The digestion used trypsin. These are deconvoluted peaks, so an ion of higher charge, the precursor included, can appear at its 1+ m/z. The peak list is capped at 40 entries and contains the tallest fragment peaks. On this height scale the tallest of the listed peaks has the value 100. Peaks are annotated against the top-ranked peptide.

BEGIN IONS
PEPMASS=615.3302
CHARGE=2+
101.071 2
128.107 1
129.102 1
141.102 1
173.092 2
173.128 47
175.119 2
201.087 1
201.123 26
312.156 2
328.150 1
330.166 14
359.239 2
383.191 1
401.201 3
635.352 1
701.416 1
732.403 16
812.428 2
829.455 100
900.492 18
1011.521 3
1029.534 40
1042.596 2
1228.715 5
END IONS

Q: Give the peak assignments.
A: 175.119: y1 +R | 359.239: y3 +AL | 635.352: y5 +FE | 732.403: y6 +P | 829.455: y7 +P | 900.492: y8 +A | 1029.534: y9 +E | 201.123: b2 +TV | 330.166: b3 +E | 401.201: b4 +A | 812.428: y7-NH3 | 1011.521: y9-H2O | 312.156: b3-H2O | 383.191: b4-H2O | 173.128: a2 | 173.092: internal EA-CO | 201.087: internal EA

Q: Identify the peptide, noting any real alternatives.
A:
1) TVEAPPFEALR: 0.99

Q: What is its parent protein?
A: Topless-related protein 3-like isoform X1 (LOC104218047, A0A1U7VWG1, Nicotiana sylvestris), residues 670 to 680 (not unique: other genes encoding it, 1).